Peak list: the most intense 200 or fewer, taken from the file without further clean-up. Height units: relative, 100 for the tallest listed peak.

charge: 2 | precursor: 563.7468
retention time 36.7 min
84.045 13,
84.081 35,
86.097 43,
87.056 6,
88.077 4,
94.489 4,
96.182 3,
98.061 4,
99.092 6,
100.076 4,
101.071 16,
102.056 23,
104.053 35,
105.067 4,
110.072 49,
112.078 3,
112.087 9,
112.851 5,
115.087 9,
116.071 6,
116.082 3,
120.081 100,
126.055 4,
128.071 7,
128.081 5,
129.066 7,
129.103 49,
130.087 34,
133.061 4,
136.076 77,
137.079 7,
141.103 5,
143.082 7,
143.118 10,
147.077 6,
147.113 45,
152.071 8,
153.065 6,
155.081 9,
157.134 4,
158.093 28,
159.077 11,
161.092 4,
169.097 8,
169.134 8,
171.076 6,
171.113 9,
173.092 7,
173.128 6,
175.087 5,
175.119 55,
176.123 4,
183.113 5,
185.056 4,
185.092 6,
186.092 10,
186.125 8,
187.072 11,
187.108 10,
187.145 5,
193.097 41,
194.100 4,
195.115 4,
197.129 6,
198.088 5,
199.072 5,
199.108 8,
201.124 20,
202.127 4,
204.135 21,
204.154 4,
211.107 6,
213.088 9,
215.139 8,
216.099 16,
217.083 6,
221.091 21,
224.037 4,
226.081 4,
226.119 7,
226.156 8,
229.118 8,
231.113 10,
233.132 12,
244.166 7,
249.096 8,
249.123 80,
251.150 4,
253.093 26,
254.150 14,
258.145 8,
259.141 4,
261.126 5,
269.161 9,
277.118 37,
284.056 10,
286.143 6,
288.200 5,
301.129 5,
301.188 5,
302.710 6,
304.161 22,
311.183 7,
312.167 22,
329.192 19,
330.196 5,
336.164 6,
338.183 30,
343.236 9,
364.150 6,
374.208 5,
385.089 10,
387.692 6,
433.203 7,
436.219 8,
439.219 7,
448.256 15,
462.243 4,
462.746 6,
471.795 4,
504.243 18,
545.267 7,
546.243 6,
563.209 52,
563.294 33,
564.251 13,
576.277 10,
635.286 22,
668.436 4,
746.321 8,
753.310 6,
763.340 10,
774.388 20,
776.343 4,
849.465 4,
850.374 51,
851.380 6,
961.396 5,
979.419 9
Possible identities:
#1 FESQMAEER [0.99]
Explained intensity: 30%; Protein match: Myosin-11 (nmy-1, Q20641)
Fragment matches:
| m/z | ion |
|---|---|
| 175.119 | y1 |
| 304.161 | y2 |
| 433.203 | y3 |
| 504.243 | y4 |
| 635.286 | y5 |
| 763.340 | y6 |
| 850.374 | y7 |
| 979.419 | y8 |
| 277.118 | b2 |
| 364.150 | b3 |
| 158.093 | y1-NH3 |
| 746.321 | y6-NH3 |
| 961.396 | y8-H2O |
| 249.123 | a2 |
| 84.045 | imm(E-H2O) |
| 101.071 | imm(Q) |
| 102.056 | imm(E) |
| 104.053 | imm(M) |
| 112.087 | imm(R-NH3) |
| 120.081 | imm(F) |
| 176.123 | y1 isotope |
| 851.380 | y7 isotope |

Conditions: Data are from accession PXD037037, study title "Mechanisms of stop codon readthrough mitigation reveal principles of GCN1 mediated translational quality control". The study's record names Caenorhabditis elegans and Homo sapiens. Cleaved with trypsin. Instrument used: Q Exactive HF. Fragmentation used: HCD.